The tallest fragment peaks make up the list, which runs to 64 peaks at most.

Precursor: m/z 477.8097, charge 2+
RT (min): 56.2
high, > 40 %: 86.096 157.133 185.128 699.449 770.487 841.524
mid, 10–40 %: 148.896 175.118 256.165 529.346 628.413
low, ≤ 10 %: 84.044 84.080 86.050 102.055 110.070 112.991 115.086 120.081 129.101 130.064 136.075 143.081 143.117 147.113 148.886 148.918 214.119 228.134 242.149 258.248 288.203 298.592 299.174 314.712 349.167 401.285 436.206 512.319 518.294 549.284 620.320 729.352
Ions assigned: 175.118 y1; 288.203 y2; 401.285 y3; 529.346 y4; 628.413 y5; 314.712 y5++; 699.449 y6; 770.487 y7; 841.524 y8; 185.128 b2; 256.165 b3; 512.319 y4-NH3; 157.133 a2; 115.086 int(AA-CO); 143.081 int(AA); 214.119 int(AAA); 228.134 int(VQ); 242.149 int(QI); 84.044 immonium Q-NH3; 86.096 immonium L/I
ID: LAAAVQILR (0.99)
PTMs: none
Error: +2.8 ppm
Explained intensity: 82%
Bonds covered: 8 of 8
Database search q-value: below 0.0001
Neutral mass: 953.605 Da

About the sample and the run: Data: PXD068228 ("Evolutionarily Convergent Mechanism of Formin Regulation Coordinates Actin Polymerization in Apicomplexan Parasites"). The sample was prepared from Toxoplasma gondii ME49. Recorded for this sample: strain: ME49; extract: in-gel tryptic digest. Digest: trypsin. Tandem mass spectra were obtained on Orbitrap Eclipse.